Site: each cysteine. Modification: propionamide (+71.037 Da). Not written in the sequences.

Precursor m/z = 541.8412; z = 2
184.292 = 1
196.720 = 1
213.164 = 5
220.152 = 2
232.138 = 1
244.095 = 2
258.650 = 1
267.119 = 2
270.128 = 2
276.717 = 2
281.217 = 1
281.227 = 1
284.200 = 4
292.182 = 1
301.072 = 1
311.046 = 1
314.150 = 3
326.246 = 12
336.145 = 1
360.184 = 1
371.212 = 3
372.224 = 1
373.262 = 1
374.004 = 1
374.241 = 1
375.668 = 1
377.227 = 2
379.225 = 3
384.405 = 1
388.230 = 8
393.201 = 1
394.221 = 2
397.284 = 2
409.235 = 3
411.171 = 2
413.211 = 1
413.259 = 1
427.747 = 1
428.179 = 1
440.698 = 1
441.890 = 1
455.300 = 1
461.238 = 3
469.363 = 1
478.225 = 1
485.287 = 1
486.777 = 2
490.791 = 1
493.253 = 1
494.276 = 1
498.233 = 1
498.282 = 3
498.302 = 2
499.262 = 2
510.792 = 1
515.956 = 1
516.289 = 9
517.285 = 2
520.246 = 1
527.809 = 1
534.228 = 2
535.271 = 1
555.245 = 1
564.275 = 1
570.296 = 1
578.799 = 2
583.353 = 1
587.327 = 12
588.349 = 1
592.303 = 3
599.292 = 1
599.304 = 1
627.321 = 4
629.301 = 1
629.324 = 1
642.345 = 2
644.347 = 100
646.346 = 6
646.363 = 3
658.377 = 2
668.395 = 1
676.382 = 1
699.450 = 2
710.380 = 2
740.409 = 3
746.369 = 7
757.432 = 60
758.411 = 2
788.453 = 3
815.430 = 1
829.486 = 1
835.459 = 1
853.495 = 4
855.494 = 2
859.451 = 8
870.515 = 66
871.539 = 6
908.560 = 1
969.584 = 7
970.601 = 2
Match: LVLIGAQGVGR
Probability correct: 99%
Other possibilities: none
PTMs: none | Formula: C48H87N15O13 | Intensity explained: 66% | Bonds covered: 9 of 10 | Order not shown by the fragments: G8-V9
Assigned peaks: y2+ at 232.138; y4+ at 388.230; y5+ at 516.289; y5++ at 258.650; y6+ at 587.327; y7+ at 644.347; y8+ at 757.432; y8++ at 379.225; y9+ at 870.515; y10+ at 969.584; b2+ at 213.164; b3+ at 326.246; b10+ at 908.560; y5-NH3+ at 499.262; y6-NH3+ at 570.296; y7-NH3+ at 627.321; y8-NH3+ at 740.409; y9-NH3+ at 853.495

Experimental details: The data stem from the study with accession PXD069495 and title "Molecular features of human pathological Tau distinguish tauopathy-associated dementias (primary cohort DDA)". Sample origin: Homo sapiens. Recorded for this sample: material: cerebral cortex; clinical group: chronic traumatic encephalopathy; extract: sarkosyl-insoluble fraction. Proteins were digested with trypsin. Run on timsTOF Pro.